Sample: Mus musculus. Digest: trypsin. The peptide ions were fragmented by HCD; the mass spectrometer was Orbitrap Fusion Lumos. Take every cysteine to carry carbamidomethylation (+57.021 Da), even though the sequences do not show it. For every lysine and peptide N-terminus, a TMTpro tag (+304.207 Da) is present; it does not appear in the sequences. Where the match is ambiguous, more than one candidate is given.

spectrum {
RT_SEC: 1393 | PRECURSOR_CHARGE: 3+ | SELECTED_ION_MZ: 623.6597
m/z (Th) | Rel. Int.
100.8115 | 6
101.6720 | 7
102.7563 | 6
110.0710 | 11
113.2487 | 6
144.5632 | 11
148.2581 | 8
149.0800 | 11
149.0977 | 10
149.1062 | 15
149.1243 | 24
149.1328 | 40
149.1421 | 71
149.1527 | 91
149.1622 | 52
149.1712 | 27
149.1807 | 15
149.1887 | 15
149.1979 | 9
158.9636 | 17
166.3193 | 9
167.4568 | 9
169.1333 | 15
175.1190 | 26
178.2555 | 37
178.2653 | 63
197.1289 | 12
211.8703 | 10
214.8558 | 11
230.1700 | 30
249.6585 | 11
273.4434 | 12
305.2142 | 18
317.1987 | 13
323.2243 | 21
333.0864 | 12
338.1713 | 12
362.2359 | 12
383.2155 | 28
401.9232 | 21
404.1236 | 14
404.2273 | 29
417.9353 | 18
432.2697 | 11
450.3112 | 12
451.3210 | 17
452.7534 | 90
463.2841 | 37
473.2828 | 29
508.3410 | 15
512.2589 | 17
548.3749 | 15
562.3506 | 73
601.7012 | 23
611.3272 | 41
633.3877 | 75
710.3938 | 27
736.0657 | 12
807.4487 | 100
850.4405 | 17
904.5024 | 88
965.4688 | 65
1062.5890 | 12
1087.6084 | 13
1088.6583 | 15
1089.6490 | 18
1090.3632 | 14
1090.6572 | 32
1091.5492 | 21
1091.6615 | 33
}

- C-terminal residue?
  R (arginine).

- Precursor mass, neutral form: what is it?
  1867.957 Da; that is (m/z − 1.00728) times 3.

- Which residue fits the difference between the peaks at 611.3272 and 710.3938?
  Difference 99.0666, in line with valine (V) (residue mass 99.0684).

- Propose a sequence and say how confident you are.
  GTVACGDPPVVEHAR
Est. probability: 0.99

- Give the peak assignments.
  H immonium 110.07
PV-CO internal 169.13
y1 175.12
PV internal 197.13
cleaved tag 305.21
CGD internal 333.09
b1 362.24
y3 383.22
ACGD internal 404.12
y7^2+ 404.23
y8^2+ 452.75
b2 463.28
y4 512.26
b3 562.35
y5 611.33
b4 633.39
y6 710.39
y7 807.45
b6 850.44
y8 904.50
b7 965.47

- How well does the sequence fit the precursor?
  Taking 623.6585 as the calculated m/z, the error equals +2.0 ppm.

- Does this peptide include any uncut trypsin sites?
  There are none.

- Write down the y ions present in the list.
  y1, y3, y4, y5, y6, y7 and y8.